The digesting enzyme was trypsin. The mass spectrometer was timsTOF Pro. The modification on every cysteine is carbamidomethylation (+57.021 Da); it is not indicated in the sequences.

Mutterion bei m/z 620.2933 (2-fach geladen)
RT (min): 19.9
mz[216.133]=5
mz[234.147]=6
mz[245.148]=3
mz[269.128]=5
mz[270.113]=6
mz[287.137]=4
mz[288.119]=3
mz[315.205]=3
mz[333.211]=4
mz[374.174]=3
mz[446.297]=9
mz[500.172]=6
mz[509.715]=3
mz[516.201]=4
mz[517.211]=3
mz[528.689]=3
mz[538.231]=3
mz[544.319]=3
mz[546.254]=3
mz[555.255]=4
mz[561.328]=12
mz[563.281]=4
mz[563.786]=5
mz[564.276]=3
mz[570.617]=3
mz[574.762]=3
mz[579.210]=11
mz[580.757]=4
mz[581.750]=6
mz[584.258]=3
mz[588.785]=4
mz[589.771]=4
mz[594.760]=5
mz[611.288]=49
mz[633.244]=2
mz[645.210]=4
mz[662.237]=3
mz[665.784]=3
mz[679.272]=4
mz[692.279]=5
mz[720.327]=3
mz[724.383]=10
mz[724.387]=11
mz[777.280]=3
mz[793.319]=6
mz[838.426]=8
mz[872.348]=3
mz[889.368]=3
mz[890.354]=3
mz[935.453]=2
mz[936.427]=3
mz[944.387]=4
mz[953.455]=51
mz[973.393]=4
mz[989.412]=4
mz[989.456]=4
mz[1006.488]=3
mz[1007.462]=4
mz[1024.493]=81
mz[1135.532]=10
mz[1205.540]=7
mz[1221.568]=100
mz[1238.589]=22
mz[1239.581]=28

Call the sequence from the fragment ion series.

The neutral mass of the precursor (m/z 620.2933, 2+) is 1238.572 Da.

Beginning at water plus a proton (19.018), read the y ions from the C-terminus:
y2 234.147: +215.129 = perhaps K + S (order unknown)
y3 333.211: +99.064 = V
y4 446.297: +113.086 = L/I
y5 561.328: +115.031 = D
y6 724.387: +163.059 = Y
y7 838.426: +114.039 = N
y8 953.455: +115.029 = D
y9 1024.493: +71.038 = A
MH+ - last y ion: 215.09 = perhaps N + T, or Q + S (order unknown)

Start at 1.007 (a proton) and follow the b series from the N-terminus:
b 287.137: +286.130 = a stretch of undetermined residues
b 516.201: +229.064 = perhaps D + N (order unknown)
b 679.272: +163.071 = Y

These singly charged ions give only part of the sequence: (215.09 Da)ADNYDLV(215.129 Da). Read L as L or I.

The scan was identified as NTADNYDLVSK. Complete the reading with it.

215.09 Da is NT, whose residues add up to 215.091.
215.129 Da is SK, whose residues add up to 215.127.
Whole peptide: calculated 1238.578 Da, measured 1238.572.

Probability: 0.99
Peak assignments: 216.13 y2-18, 234.15 y2, 269.13 b3-18, 270.11 b3-17, 287.14 b3, 288.12 internal TAD, 315.21 y3-18, 333.21 y3, 446.30 y4, 516.20 b5, 561.33 y5, 563.28 y10^2+, 563.79 y10^2+ M+1, 611.29 precursor-18^2+, 662.24 b6-17, 679.27 b6, 724.39 y6, 777.28 b7-17, 838.43 y7, 889.37 b8-18, 890.35 b8-17, 935.45 y8-18, 936.43 y8-17, 953.46 y8, 989.41 b9-17, 1006.49 y9-18, 1007.46 y9-17, 1024.49 y9, 1239.58 precursor